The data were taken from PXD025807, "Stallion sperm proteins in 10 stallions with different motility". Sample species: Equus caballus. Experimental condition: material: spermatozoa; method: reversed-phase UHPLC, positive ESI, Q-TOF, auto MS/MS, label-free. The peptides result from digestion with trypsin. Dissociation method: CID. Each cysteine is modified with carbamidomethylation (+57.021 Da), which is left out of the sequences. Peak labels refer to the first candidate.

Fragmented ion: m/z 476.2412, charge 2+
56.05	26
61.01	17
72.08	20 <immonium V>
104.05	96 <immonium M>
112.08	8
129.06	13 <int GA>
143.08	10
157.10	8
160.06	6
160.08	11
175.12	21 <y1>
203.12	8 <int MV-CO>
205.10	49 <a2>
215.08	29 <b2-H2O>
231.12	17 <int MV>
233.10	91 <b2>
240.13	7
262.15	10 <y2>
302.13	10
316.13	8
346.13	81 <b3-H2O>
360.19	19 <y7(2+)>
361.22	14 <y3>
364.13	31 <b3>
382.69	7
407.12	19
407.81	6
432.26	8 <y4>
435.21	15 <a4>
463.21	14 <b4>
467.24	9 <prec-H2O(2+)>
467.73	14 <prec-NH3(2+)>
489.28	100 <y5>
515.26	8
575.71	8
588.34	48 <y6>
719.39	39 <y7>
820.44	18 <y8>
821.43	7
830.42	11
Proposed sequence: MTMVGAVSR
Assignment confidence: 99%
Also possible: -
Theoretical neutral mass: 950.4678 Da
Mass error: +0.1 ppm
Explained intensity: 81%
Bond coverage: 8 of 8
Observed mass: 950.468 Da
Stretches of unproven order: none